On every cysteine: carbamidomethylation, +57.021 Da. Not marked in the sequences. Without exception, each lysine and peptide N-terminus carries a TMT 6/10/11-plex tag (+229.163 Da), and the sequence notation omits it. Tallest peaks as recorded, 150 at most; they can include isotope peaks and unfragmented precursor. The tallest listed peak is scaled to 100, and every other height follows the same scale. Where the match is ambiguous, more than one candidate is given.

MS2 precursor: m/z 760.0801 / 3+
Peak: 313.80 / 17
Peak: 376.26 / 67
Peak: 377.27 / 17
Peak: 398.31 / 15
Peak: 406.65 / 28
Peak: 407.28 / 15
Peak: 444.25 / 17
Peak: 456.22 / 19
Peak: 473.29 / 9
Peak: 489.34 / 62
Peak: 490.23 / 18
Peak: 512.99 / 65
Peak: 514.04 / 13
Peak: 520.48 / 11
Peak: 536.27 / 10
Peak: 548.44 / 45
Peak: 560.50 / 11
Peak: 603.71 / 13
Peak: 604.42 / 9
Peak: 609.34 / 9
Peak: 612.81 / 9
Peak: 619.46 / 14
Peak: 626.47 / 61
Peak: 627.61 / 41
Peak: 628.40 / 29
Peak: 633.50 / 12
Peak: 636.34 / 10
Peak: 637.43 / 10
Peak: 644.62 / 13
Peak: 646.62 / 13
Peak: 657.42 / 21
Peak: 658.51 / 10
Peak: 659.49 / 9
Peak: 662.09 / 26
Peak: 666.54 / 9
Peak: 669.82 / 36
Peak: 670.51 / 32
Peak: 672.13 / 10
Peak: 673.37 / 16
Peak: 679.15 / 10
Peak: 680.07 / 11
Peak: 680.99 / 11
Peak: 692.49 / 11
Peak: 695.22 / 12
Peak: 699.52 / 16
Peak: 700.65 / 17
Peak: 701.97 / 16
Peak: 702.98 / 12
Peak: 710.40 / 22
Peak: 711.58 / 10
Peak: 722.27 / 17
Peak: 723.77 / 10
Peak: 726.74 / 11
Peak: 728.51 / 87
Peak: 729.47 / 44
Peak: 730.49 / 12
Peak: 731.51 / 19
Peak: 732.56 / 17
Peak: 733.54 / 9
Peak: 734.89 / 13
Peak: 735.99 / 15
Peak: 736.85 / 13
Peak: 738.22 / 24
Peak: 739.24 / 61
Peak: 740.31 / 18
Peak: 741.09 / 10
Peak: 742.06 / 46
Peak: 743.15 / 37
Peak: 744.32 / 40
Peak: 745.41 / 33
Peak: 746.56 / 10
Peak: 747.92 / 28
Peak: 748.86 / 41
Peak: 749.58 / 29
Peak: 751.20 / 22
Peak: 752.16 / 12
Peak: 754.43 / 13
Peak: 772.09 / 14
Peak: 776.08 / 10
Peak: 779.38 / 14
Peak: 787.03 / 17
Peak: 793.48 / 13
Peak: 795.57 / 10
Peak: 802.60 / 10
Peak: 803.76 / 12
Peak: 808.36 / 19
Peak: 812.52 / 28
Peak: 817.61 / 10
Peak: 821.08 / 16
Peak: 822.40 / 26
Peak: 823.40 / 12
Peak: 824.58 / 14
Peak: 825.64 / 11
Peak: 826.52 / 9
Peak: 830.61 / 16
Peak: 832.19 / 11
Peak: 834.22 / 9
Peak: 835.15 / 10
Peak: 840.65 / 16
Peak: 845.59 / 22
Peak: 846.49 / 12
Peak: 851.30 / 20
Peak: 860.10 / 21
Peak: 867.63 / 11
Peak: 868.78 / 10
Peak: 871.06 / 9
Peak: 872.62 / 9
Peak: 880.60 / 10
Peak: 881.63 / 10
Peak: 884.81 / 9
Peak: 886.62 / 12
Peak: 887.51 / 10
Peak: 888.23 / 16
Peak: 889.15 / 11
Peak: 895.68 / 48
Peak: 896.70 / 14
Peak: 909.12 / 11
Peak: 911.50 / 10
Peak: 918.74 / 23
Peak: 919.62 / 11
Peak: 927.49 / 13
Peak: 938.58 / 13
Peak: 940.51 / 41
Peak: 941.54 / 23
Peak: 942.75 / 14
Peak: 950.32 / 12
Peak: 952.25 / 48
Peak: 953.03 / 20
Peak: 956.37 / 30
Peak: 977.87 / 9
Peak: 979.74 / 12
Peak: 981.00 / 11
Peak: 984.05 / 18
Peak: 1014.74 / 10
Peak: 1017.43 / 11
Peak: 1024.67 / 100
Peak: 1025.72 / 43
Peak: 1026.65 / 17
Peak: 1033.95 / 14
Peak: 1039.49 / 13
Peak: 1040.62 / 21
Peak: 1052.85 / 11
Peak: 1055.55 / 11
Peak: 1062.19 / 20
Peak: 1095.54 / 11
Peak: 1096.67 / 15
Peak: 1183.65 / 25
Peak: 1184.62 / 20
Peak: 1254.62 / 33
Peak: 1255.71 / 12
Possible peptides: unassigned
Measured neutral mass: 2277.218 Da

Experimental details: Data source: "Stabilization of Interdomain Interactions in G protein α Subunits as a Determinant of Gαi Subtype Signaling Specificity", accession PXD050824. Species of origin: Homo sapiens. Protease: trypsin. Spectra were recorded on Orbitrap Fusion using CID fragmentation. Fragment masses are of low resolution, good to about 0.5 m/z.